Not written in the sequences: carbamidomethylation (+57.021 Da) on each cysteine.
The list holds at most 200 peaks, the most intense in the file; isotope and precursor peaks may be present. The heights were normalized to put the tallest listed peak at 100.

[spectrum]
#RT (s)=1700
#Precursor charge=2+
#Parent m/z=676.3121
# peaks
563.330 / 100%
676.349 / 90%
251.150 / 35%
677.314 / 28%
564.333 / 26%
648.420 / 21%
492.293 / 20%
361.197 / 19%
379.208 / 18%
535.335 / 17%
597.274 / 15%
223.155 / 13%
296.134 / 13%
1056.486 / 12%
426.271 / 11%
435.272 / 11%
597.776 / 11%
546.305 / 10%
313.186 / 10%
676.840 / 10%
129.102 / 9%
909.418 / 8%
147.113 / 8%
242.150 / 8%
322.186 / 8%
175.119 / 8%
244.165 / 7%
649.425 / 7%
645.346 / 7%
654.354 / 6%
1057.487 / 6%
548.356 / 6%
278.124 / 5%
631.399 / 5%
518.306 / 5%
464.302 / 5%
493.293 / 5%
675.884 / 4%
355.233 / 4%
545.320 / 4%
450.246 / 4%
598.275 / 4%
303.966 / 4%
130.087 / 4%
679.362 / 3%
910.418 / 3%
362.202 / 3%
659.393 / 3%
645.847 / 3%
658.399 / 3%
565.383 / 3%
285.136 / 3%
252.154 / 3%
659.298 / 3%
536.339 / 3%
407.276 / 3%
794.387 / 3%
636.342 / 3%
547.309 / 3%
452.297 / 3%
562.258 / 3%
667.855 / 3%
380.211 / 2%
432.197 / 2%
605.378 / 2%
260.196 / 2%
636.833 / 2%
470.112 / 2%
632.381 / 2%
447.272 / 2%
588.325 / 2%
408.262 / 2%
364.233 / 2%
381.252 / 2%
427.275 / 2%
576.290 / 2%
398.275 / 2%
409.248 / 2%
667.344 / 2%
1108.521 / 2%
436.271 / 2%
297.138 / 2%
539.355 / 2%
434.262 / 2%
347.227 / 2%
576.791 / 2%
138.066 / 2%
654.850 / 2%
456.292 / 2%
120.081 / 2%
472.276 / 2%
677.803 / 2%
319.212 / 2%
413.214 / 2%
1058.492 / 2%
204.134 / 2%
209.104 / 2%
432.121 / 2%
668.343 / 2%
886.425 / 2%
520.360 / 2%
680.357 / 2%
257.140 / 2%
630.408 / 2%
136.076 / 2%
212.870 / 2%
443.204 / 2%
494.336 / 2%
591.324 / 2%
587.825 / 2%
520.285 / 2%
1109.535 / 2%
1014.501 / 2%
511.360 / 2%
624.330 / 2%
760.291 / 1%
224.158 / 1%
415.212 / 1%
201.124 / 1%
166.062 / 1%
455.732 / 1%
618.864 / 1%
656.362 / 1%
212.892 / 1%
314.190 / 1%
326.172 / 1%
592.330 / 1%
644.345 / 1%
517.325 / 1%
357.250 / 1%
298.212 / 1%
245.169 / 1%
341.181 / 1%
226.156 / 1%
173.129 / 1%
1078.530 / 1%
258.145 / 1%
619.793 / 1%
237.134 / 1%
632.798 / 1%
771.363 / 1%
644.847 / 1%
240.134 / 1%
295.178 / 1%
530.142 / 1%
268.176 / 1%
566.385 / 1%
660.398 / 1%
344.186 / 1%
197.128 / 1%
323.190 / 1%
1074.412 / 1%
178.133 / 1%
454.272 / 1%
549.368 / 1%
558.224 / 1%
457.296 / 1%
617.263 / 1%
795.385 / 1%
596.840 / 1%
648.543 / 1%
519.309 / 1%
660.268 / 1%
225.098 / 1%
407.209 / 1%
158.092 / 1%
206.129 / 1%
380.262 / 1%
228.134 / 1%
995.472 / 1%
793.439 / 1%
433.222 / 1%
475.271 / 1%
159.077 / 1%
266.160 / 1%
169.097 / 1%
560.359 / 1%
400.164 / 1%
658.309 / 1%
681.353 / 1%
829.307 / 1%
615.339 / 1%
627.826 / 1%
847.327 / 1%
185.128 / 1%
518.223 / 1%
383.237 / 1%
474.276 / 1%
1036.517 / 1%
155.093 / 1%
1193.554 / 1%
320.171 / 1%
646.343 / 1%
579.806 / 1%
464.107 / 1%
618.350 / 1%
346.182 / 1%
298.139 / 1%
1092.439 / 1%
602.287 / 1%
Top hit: SAHFDDSSASSLK (strong, 90%)
PTMs: none | Bonds covered: 12 of 12 | Species: Homo sapiens | Order not fixed by the main ion series: none
Peak labels: 597.274 -> y11(2+), 296.134 -> b3, 1056.486 -> y10, 597.776 -> y11(2+)+i, 129.102 -> y1-H2O, 909.418 -> y9, 147.113 -> y1, 1057.487 -> y10+i, 278.124 -> b3-H2O, 598.275 -> y11(2+)+2i, 130.087 -> y1-NH3, 679.362 -> y7, 910.418 -> y9+i, 794.387 -> y8, 260.196 -> y2, 297.138 -> b3+i, 434.262 -> y4, 347.227 -> y3, 120.081 -> F immonium, 1058.492 -> y10+2i, 443.204 -> b4, 760.291 -> b7, 632.798 -> y12(2+), 1074.412 -> b11-H2O, 558.224 -> b5, 795.385 -> y8+i, 159.077 -> b2, 829.307 -> b8-H2O, 847.327 -> b8, 1193.554 -> y11, 298.139 -> b3+2i

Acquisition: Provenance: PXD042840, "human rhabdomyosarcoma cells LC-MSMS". Taxonomy: Homo sapiens. Sample details: strain: RD cell line; EV-A71 strain H; material: cells; medium: DMEM with 2% FBS; treatment: EV-A71 infection + vehicle (PBS); dose: MOI 0.01; time: 24 h. Proteins were digested with trypsin. Spectra from Q Exactive HF, fragmentation method HCD.